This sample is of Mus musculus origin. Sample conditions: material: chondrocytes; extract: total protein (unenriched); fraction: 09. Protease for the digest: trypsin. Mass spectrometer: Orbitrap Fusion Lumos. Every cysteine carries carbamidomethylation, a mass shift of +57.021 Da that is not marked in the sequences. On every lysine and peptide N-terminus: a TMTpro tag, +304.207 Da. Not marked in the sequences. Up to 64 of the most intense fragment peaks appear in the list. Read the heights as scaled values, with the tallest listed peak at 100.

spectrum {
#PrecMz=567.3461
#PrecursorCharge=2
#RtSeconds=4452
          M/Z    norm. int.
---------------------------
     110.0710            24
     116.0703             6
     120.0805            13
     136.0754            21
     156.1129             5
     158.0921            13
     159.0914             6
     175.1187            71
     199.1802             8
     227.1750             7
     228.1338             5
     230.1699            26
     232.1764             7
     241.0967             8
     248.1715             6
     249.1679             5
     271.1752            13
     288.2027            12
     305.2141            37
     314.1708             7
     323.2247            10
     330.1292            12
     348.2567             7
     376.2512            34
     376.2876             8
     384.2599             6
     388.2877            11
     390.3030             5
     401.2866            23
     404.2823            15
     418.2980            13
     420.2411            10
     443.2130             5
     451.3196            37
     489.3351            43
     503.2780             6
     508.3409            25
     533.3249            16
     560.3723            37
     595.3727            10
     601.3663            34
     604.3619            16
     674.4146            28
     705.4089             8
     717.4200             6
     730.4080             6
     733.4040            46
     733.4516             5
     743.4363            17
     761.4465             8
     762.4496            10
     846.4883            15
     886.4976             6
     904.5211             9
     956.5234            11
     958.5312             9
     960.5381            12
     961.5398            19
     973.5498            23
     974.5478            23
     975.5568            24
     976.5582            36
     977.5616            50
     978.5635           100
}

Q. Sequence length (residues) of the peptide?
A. It contains 7 residues.

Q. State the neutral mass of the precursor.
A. Subtract 1.00728 from the m/z and multiply the result by 2: 1132.678 Da.

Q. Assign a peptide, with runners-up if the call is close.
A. VEAELLR (99%)

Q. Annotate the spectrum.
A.
mz,ion
158.0921,y1-NH3
175.1187,y1
271.1752,y2-NH3
288.2027,y2
305.2141,tag ion
314.1708,internal AEL
330.1292,internal EAE
376.2876,a1
384.2599,y3-NH3
401.2866,y3
404.2823,b1
443.2130,internal EAEL
533.3249,b2
601.3663,y5
604.3619,b3
705.4089,a4
730.4080,y6
733.4040,b4
846.4883,b5